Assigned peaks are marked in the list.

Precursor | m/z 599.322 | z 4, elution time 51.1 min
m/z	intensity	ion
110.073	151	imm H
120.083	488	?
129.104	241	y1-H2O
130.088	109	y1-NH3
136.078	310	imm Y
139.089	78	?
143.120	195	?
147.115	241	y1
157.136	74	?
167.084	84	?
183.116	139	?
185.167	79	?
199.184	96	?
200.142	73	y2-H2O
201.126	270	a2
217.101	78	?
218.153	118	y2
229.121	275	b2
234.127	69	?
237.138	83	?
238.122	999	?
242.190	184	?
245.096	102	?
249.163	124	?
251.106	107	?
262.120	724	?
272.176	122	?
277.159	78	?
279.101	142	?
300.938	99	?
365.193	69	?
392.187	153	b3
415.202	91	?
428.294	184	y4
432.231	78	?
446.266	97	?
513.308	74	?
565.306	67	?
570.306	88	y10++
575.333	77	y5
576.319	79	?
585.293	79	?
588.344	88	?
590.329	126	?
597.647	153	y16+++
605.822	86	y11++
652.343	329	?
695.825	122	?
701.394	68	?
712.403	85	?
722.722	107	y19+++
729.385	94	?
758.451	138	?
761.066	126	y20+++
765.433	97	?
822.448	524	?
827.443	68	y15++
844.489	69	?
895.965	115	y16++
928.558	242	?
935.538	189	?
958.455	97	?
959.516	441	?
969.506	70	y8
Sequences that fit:
  IDYIVHQMALAGLEQHM[+15.9949]PLAK | 0.99
Molecular formula: C107H172N28O30S2; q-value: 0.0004; Precursor neutral mass: 2393.259 Da
Probable second peptide in the scan: FNIGISSLM[+15.9949]AK [z=2] - b2 = 262.120, y3 = 365.193, b4 = 432.231, y5 = 565.306, y6 = 652.343, y7 = 765.433, y8 = 822.448, y9 = 935.538

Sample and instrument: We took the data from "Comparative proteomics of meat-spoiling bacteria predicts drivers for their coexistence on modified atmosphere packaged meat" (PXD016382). The proteins underwent trypsin digestion. The mass spectrometer used was Q Exactive HF-X, with HCD as the fragmentation method.